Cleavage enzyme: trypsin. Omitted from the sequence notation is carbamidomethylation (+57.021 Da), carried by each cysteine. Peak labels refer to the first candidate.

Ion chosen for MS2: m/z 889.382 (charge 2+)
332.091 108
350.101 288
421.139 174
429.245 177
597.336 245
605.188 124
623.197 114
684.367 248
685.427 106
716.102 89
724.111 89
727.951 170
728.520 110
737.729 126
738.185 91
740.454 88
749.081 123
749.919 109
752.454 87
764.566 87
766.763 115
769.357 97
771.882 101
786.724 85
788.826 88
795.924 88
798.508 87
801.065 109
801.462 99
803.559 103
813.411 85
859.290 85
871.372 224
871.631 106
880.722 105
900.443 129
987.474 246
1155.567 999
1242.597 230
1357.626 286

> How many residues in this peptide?
The peptide is 18 residues long.

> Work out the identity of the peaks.
| m/z | ion |
|---|---|
| 1155.567 | y12 |
| 350.101 | b3 |
| 1357.626 | y14 |
| 684.367 | y7 |
| 987.474 | y10 |
| 597.336 | y6 |
| 1242.597 | y13 |
| 429.245 | y4 |
| 421.139 | b4 |
| 900.443 | y9 |
| 605.188 | b6-H2O |
| 623.197 | b6 |
| 332.091 | b3-H2O |
| 813.411 | y8 |

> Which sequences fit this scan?
DSM[Oxidation]ADSPASSESPAGPQK [0.99]